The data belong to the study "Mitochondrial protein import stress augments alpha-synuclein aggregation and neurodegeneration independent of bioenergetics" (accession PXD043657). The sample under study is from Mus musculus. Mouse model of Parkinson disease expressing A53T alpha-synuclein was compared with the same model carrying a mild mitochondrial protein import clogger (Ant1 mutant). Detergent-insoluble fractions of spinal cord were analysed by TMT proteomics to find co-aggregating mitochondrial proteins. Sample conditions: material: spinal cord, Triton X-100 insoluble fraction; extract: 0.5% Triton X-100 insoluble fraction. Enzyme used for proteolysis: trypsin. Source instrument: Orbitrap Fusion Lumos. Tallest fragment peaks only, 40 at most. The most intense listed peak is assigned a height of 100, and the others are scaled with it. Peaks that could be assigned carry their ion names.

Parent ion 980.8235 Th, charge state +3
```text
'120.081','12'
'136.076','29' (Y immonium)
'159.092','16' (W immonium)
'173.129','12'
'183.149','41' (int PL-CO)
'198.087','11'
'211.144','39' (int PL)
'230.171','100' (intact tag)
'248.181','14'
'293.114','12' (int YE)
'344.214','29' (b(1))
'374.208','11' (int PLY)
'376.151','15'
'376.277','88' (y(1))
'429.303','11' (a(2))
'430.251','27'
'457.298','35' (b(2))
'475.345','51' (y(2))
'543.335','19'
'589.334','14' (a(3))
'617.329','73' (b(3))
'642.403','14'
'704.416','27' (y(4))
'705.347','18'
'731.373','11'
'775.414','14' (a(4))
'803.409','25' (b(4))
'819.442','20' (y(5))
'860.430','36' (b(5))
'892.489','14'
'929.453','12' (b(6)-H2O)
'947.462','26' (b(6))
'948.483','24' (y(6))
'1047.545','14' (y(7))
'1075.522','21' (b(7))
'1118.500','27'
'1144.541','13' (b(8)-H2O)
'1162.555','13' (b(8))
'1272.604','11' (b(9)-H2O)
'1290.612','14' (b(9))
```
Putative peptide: [TMT6plex]-NLC[Carbamidomethyl]WGSQSQPLYETVEDNDVK[TMT6plex] (confidence 0.99)
Modifications: a TMT 6/10/11-plex tag on the N-terminus, carbamidomethylation on C3 and a TMT 6/10/11-plex tag on K21; Chemical formula: C122[13C]8H200N30[15N]2O43S; Calculated monoisotopic mass: 2939.4377 Da; Backbone bonds with an ion: 15 of 20; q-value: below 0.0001